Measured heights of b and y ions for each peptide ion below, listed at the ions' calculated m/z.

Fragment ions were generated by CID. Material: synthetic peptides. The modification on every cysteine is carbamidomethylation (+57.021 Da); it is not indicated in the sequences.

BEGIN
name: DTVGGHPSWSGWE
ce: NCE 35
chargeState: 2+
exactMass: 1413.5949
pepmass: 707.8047
[217.082,2%] = b2
[284.130,2%] = b6^2
[316.150,2%] = b3
[334.140,6%] = y2
[373.172,2%] = b4
[376.172,2%] = b8^2
[391.161,4%] = y3
[430.193,2%] = b5
[469.212,2%] = b9^2
[478.193,10%] = y4
[493.212,1%] = y8^2
[512.728,4%] = b10^2
[541.239,3%] = b11^2
[550.233,2%] = y10^2
[567.252,10%] = b6
[599.767,14%] = y11^2
[634.278,100%] = b12^2
[650.291,20%] = y12^2
[664.273,10%] = y5
[664.305,10%] = b7
[751.305,5%] = y6
[751.337,5%] = b8
[848.357,11%] = y7
[937.416,23%] = b9
[985.416,1%] = y8
[1024.448,15%] = b10
[1042.438,4%] = y9
[1081.470,17%] = b11
[1099.459,13%] = y10
[1198.528,2%] = y11
[1267.549,12%] = b12
END

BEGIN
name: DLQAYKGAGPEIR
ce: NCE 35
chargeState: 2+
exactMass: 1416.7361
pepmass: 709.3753
[229.118,3%] = b2
[288.203,6%] = y2
[350.193,3%] = y7^2
[357.177,9%] = b3
[360.190,1%] = b6^2
[414.240,2%] = y8^2
[417.246,1%] = y3
[424.219,1%] = b8^2
[428.214,16%] = b4
[501.256,1%] = b10^2
[514.298,6%] = y4
[531.291,8%] = y10^2
[571.320,20%] = y5
[591.277,10%] = b5
[595.320,6%] = y11^2
[622.320,1%] = b12^2
[642.357,15%] = y6
[651.862,100%] = y12^2
[699.378,50%] = y7
[719.372,2%] = b6
[776.394,4%] = b7
[827.473,38%] = y8
[847.431,7%] = b8
[904.452,2%] = b9
[990.537,24%] = y9
[1001.505,1%] = b10
[1061.574,17%] = y10
[1130.548,4%] = b11
[1189.632,2%] = y11
[1243.632,3%] = b12
[1302.716,1%] = y12
END

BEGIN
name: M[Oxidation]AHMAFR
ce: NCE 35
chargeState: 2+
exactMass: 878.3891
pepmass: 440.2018
[175.119,25%] = y1
[219.080,8%] = b2
[244.093,3%] = b4^2
[322.187,7%] = y2
[331.166,100%] = y5^2
[353.146,4%] = b6^2
[356.139,9%] = b3
[366.684,4%] = y6^2
[393.224,19%] = y3
[487.179,6%] = b4
[524.265,27%] = y4
[558.216,5%] = b5
[661.324,25%] = y5
[705.285,6%] = b6
[732.361,9%] = y6
END

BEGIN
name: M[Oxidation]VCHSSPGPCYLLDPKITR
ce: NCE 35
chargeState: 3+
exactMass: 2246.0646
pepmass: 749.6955
[247.111,2%] = b2
[259.176,2%] = y4^2
[276.167,5%] = y2
[307.703,27%] = y5^2
[316.120,1%] = b5^2
[365.216,3%] = y6^2
[389.251,11%] = y3
[407.142,8%] = b3
[408.162,3%] = b7^2
[478.300,11%] = y8^2
[485.199,6%] = b9^2
[517.346,13%] = y4
[544.201,11%] = b4
[559.832,12%] = y9^2
[565.215,19%] = b10^2
[614.398,100%] = y5
[631.233,15%] = b5
[646.746,27%] = b11^2
[688.374,32%] = y11^2
[703.289,48%] = b12^2
[718.265,92%] = b6
[729.425,76%] = y6
[759.831,9%] = b13^2
[765.411,44%] = y13^2
[808.927,25%] = y14^2
[815.317,8%] = b7
[817.344,11%] = b14^2
[842.509,48%] = y7
[852.443,31%] = y15^2
[865.870,9%] = b15^2
[872.339,26%] = b8
[920.972,21%] = y16^2
[929.918,8%] = b16^2
[955.594,28%] = y8
[969.392,11%] = b9
[986.460,15%] = b17^2
[1000.988,10%] = y17^2
[1036.984,9%] = b18^2
[1050.522,7%] = y18^2
[1118.657,12%] = y9
[1129.422,6%] = b10
[1278.688,1%] = y10
[1292.486,3%] = b11
[1405.570,3%] = b12
[1432.762,2%] = y12
[1518.654,1%] = b13
[1529.814,1%] = y13
[1616.846,1%] = y14
[1633.681,14%] = b14
[1730.734,1%] = b15
END

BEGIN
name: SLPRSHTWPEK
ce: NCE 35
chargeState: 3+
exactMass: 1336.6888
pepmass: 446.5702
[147.113,1%] = y1
[187.108,1%] = y3^2
[201.123,6%] = b2
[271.158,1%] = b5^2
[276.155,1%] = y2
[280.147,1%] = y4^2
[298.176,1%] = b3
[330.671,1%] = y5^2
[339.688,3%] = b6^2
[373.208,3%] = y3
[390.212,2%] = b7^2
[399.201,1%] = y6^2
[442.717,1%] = y7^2
[483.251,2%] = b8^2
[520.767,1%] = y8^2
[531.778,1%] = b9^2
[541.309,1%] = b5
[559.287,2%] = y4
[569.294,100%] = y9^2
[596.299,7%] = b10^2
[625.836,1%] = y10^2
[660.335,2%] = y5
[678.368,3%] = b6
[779.416,1%] = b7
[884.426,1%] = y7
[965.495,1%] = b8
END

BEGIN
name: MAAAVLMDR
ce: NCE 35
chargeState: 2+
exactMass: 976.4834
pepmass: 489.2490
[175.119,13%] = y1
[203.085,19%] = b2
[274.122,28%] = b3
[290.146,10%] = y2
[317.173,9%] = y5^2
[345.159,28%] = b4
[352.692,1%] = y6^2
[388.210,3%] = y7^2
[421.186,41%] = y3
[423.729,1%] = y8^2
[444.228,54%] = b5
[534.270,100%] = y4
[557.312,27%] = b6
[633.339,64%] = y5
[688.352,7%] = b7
[704.376,31%] = y6
[775.413,66%] = y7
[803.379,2%] = b8
[846.450,15%] = y8
END

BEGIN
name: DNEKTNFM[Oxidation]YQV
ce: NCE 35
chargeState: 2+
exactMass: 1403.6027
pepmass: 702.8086
[230.077,5%] = b2
[246.145,9%] = y2
[359.120,14%] = b3
[409.208,27%] = y3
[425.190,1%] = b7^2
[487.215,10%] = b4
[498.708,7%] = b8^2
[556.244,31%] = y4
[580.240,23%] = b9^2
[588.262,35%] = b5
[588.274,35%] = y9^2
[644.269,100%] = b10^2
[702.305,1%] = b6
[703.312,1%] = y5
[817.355,11%] = y6
[849.374,37%] = b7
[918.403,17%] = y7
[996.409,70%] = b8
[1046.498,14%] = y8
[1159.472,35%] = b9
[1175.540,9%] = y9
[1287.531,1%] = b10
[1289.583,1%] = y10
END

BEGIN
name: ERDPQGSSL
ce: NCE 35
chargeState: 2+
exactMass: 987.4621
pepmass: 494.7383
[219.134,100%] = y2
[286.151,17%] = b2
[306.166,15%] = y3
[313.648,1%] = b5^2
[342.159,5%] = b6^2
[363.187,42%] = y4
[385.675,53%] = b7^2
[401.178,23%] = b3
[429.191,98%] = b8^2
[498.231,1%] = b4
[588.299,19%] = y6
[626.289,83%] = b5
[683.311,32%] = b6
[703.326,22%] = y7
[770.343,91%] = b7
[857.375,23%] = b8
[859.427,1%] = y8
END

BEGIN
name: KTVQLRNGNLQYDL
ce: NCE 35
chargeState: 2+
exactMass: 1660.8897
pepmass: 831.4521
[247.129,1%] = y2
[329.218,1%] = b3
[410.192,1%] = y3
[420.756,1%] = b7^2
[449.267,1%] = b8^2
[457.277,1%] = b4
[506.288,2%] = b9^2
[538.251,2%] = y4
[546.775,1%] = y9^2
[562.830,4%] = b10^2
[570.361,3%] = b5
[603.317,3%] = y10^2
[626.860,21%] = b11^2
[651.335,3%] = y5
[667.347,1%] = y11^2
[708.391,25%] = b12^2
[716.881,15%] = y12^2
[726.462,8%] = b6
[765.905,100%] = b13^2
[767.405,5%] = y13^2
[822.399,17%] = y7
[840.505,3%] = b7
[897.526,2%] = b8
[936.442,2%] = y8
[1011.569,6%] = b9
[1092.543,7%] = y9
[1124.653,14%] = b10
[1205.627,6%] = y10
[1252.712,4%] = b11
[1333.686,4%] = y11
[1415.775,1%] = b12
[1432.754,4%] = y12
[1530.802,1%] = b13
[1533.802,5%] = y13
END

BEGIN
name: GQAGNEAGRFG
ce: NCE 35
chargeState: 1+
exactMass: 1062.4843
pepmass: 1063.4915
[314.146,1%] = b4
[379.209,7%] = y3
[436.230,8%] = y4
[507.267,94%] = y5
[557.231,9%] = b6
[628.269,6%] = b7
[636.310,17%] = y6
[685.290,5%] = b8
[750.353,10%] = y7
[807.374,38%] = y8
[841.391,100%] = b9
[878.411,26%] = y9
[988.460,63%] = b10
[1006.470,15%] = y10
END

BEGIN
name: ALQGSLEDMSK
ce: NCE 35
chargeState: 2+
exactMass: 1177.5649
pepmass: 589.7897
[185.128,5%] = b2
[234.145,4%] = y2
[305.131,1%] = y5^2
[313.187,14%] = b3
[361.673,1%] = y6^2
[365.185,5%] = y3
[370.208,5%] = b4
[405.189,1%] = y7^2
[433.700,1%] = y8^2
[457.241,4%] = b5
[480.212,24%] = y4
[497.729,100%] = y9^2
[554.271,9%] = y10^2
[570.325,7%] = b6
[609.255,20%] = y5
[699.367,9%] = b7
[722.339,14%] = y6
[809.371,14%] = y7
[814.394,4%] = b8
[866.392,75%] = y8
[945.435,5%] = b9
[994.451,21%] = y9
[1032.467,3%] = b10
[1107.535,1%] = y10
END

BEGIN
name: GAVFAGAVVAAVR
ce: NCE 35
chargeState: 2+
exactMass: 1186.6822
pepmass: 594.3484
[175.119,5%] = y1
[228.134,7%] = b3
[274.187,17%] = y2
[343.221,2%] = y7^2
[345.224,51%] = y3
[375.203,8%] = b4
[407.251,1%] = y9^2
[416.262,48%] = y4
[446.240,47%] = b5
[480.785,14%] = y10^2
[503.261,11%] = b6
[515.330,51%] = y5
[530.319,12%] = y11^2
[565.838,3%] = y12^2
[574.298,24%] = b7
[614.398,38%] = y6
[673.367,41%] = b8
[685.436,17%] = y7
[742.457,100%] = y8
[772.435,44%] = b9
[813.494,35%] = y9
[843.472,53%] = b10
[914.509,25%] = b11
[960.562,23%] = y10
[1013.578,20%] = b12
[1059.631,1%] = y11
END

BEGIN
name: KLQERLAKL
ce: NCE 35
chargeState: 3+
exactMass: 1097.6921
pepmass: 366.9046
[132.102,9%] = y1
[222.663,1%] = y4^2
[242.186,2%] = b2
[260.197,2%] = y2
[300.713,11%] = y5^2
[328.198,1%] = b5^2
[331.234,1%] = y3
[365.235,1%] = y6^2
[370.245,1%] = b3
[420.259,12%] = b7^2
[429.264,45%] = y7^2
[444.318,1%] = y4
[484.306,29%] = b8^2
[485.806,100%] = y8^2
[499.287,1%] = b4
[600.419,1%] = y5
[729.462,1%] = y6
[768.473,1%] = b6
[839.510,3%] = b7
[857.520,1%] = y7
END

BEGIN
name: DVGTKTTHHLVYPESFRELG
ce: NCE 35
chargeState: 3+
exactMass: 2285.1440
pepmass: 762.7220
[215.103,1%] = b2
[251.137,2%] = b5^2
[272.124,3%] = b3
[311.171,1%] = y5^2
[318.166,1%] = y3
[352.185,1%] = b7^2
[373.172,4%] = b4
[419.209,1%] = y7^2
[467.735,12%] = y8^2
[474.267,6%] = y4
[489.244,16%] = b9^2
[501.267,3%] = b5
[545.786,51%] = b10^2
[549.267,9%] = y9^2
[595.320,82%] = b11^2
[598.801,7%] = y10^2
[602.314,4%] = b6
[621.336,6%] = y5
[655.343,10%] = y11^2
[676.852,100%] = b12^2
[703.362,3%] = b7
[708.367,14%] = y6
[723.872,71%] = y12^2
[725.378,30%] = b13^2
[789.899,5%] = b14^2
[792.402,1%] = y13^2
[833.415,1%] = b15^2
[837.410,5%] = y7
[840.421,16%] = b8
[893.450,11%] = y15^2
[934.463,91%] = y8
[957.497,11%] = y16^2
[977.480,8%] = b9
[1008.021,3%] = y17^2
[1036.532,20%] = y18^2
[1049.521,6%] = b18^2
[1090.564,1%] = b10
[1097.526,58%] = y9
[1189.632,4%] = b11
[1196.595,36%] = y10
[1309.679,9%] = y11
[1352.696,3%] = b12
[1446.738,1%] = y12
END